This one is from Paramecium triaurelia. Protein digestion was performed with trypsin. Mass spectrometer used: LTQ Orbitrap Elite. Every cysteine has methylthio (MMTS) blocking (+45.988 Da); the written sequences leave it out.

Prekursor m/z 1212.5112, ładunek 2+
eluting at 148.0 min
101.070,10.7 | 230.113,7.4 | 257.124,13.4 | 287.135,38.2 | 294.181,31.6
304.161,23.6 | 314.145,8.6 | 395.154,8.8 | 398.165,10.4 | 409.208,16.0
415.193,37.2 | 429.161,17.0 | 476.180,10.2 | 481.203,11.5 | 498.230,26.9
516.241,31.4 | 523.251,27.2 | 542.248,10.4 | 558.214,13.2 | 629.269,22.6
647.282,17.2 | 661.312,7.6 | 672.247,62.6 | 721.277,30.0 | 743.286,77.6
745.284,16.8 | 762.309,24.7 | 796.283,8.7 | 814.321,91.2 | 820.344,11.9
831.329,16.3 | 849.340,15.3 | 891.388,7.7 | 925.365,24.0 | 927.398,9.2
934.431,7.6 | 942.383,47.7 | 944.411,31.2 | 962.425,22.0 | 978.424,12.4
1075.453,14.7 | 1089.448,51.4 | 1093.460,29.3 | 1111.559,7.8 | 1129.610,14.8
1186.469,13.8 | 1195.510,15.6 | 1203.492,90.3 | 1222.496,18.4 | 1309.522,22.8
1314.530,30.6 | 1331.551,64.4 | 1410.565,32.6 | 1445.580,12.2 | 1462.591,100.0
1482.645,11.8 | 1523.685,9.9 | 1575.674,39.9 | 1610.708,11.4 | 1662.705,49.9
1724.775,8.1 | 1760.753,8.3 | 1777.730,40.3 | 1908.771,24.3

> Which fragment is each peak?
* 1462.591 = y12
* 814.321 = y7
* 1203.492 = y10
* 743.286 = y6
* 1331.551 = y11
* 672.247 = y5
* 1089.448 = y9
* 1662.705 = y14
* 942.383 = y8
* 1777.730 = y15
* 1575.674 = y13
* 287.135 = b3
* 415.193 = b4
* 294.181 = y2
* 516.241 = b5
* 944.411 = b9-18
* 1314.530 = y11-17
* 1093.460 = b10
* 523.251 = y4
* 498.230 = b5-18
* 762.309 = b7
* 1908.771 = y16
* 629.269 = b6-18
* 962.425 = b9
* 647.282 = b6
* 745.284 = b7-17
* 831.329 = b8-18
* 409.208 = y3
* 849.340 = b8
* 1075.453 = b10-18
* 1186.469 = y10-17
* 257.124 = internal QQ
* 1482.645 = b13
* 101.070 = immonium Q
* 398.165 = b4-17
* 476.180 = internal QTMD
* 314.145 = internal GQQ
* 934.431 = a9
* 230.113 = internal QT

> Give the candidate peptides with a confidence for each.
TGQQTMDSLMQNFQAACNDFK (very high)

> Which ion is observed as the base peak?
The identity of the m/z 1462.591 peak is y12: the last 12 residues (MQNFQAACNDFK), charge 1+.

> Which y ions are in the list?
y2, y3, y4, y5, y6, y7, y8, y9, y10, y11, y12, y13, y14, y15 and y16.

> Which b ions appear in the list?
b3, b4, b5, b6, b7, b8, b9, b10 and b13.

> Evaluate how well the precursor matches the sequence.
Computed m/z 1212.5080, giving +2.6 ppm error.